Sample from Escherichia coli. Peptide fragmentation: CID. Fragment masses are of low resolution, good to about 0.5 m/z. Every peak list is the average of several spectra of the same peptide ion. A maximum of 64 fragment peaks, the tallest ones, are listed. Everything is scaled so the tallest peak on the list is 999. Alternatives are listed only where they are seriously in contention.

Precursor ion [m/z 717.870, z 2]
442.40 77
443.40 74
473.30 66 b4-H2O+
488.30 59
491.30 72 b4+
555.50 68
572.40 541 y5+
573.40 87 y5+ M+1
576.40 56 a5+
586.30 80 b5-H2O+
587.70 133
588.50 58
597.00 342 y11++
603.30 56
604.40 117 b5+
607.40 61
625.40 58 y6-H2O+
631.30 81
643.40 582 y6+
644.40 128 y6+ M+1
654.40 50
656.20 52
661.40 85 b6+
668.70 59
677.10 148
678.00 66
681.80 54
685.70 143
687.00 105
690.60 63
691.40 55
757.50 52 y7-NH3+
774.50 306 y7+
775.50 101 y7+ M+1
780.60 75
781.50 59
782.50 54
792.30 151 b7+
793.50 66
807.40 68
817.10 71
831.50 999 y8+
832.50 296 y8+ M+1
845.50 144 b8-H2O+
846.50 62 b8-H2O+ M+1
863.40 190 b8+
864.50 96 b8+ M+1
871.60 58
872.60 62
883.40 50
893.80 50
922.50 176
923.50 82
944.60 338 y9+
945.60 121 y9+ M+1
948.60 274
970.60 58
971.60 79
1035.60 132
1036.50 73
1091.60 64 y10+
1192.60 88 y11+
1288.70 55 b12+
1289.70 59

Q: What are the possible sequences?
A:
1. IETM(+15.99)LGMAPNTLK	0.99

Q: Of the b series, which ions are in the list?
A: b4, b5, b6, b7, b8 and b12.

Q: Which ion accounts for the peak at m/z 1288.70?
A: Ion: b12+. m/z: 1288.70. Corresponds to the first 12 residues (IETMLGMAPNTL), charge 1+.

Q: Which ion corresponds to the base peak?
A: Ion y8+ is the peak at m/z 831.50: the last 8 residues (GMAPNTLK), charge 1+.